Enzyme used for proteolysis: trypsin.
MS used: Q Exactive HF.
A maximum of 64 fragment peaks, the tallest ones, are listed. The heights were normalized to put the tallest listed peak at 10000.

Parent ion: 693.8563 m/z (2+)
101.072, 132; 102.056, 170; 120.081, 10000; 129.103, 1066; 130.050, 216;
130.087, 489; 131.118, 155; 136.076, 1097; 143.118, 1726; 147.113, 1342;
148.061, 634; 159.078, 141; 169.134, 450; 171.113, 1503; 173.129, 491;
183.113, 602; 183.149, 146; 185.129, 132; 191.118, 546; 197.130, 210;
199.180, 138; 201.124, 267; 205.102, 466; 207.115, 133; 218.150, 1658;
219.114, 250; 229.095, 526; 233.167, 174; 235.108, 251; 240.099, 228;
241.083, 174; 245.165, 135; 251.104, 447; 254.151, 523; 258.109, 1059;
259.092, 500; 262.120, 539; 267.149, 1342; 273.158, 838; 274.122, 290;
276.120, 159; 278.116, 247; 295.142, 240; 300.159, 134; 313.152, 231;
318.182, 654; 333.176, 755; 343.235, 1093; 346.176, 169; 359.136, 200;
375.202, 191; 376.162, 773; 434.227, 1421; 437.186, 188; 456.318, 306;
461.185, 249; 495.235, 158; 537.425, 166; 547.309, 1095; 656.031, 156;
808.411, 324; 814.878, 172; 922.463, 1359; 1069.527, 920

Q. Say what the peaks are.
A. 120.08 = imm F, 129.10 = y1-H2O, 130.09 = y1-NH3, 143.12 = a2, 147.11 = y1, 171.11 = b2, 191.12 = internal AF-CO, 201.12 = y2-NH3, 218.15 = y2, 219.11 = internal AF, 229.10 = internal NN, 262.12 = internal FN, 267.15 = internal FF-CO, 295.14 = internal FF, 318.18 = b3, 333.18 = y3, 375.20 = internal NFL, 376.16 = internal FNN, 434.23 = y4, 547.31 = y5, 808.41 = y7, 922.46 = y8, 1069.53 = y9

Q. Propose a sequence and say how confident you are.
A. VAFFNNFLTDAK
Match confidence: near certain